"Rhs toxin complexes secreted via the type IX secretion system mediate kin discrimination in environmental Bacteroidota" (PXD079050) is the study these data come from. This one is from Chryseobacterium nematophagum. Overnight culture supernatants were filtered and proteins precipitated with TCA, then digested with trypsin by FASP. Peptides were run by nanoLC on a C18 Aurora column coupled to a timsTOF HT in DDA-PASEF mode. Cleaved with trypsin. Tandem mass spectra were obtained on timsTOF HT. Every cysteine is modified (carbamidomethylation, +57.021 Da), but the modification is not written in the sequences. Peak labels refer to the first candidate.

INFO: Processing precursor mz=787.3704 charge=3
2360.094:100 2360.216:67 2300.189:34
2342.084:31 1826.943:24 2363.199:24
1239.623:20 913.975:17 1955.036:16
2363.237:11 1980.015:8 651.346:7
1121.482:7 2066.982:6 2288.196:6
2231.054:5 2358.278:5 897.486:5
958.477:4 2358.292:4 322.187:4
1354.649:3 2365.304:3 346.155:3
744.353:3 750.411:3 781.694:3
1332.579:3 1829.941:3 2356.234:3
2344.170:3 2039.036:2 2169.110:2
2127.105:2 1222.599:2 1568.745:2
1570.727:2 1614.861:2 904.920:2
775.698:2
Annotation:
m/z 651.346: y5
m/z 750.411: y6 +V
m/z 897.486: y7 +F
m/z 1239.623: y10 +PNM
m/z 1354.649: y11 +D
m/z 1568.745: y13 +DV
m/z 2231.054: y18
m/z 744.353: y18(3+)
m/z 1121.482: b9
m/z 1332.579: b11 +PN
m/z 1222.599: y10-NH3
m/z 781.694: parent-NH3(3+)
m/z 2360.094: parent
Peptide call: EYKENQDVDPNMFVFDKNK
ID confidence: 90%
Calculated mass: 2359.0791 Da
Intensity explained: 36%
Backbone bonds with an ion: 8 of 18
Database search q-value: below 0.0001
From protein: Outer membrane lipoprotein carrier protein LolA (D1631_10595, A0A3M7LB71)
Location: 188-206
Species: Chryseobacterium nematophagum